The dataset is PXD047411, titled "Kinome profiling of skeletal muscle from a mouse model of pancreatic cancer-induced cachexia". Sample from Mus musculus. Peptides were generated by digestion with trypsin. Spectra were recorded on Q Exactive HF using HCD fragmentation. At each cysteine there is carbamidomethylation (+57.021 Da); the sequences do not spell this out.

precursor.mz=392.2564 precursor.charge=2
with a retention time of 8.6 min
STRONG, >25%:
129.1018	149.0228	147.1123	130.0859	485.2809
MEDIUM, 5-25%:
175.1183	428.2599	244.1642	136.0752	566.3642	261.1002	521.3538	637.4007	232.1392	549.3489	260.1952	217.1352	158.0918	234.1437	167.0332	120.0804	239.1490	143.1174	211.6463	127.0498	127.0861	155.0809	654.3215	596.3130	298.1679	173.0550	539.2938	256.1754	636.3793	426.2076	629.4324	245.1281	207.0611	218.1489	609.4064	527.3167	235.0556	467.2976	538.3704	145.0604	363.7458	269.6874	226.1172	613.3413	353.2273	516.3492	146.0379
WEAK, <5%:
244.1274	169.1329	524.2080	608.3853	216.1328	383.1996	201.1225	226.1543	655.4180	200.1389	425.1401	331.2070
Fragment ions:
- 147.1123: y1+ +K
- 260.1952: y2+ +L
- 655.4180: y6+
- 637.4007: b6+
- 129.1018: y1-H2O+
- 130.0859: y1-NH3+
- 467.2976: y4-H2O+
- 609.4064: a6+
Best match: KIGPQLK
How sure: 0.80
Lower-ranked matches: anything else, probability 0.20
Precursor neutral mass: 782.498 Da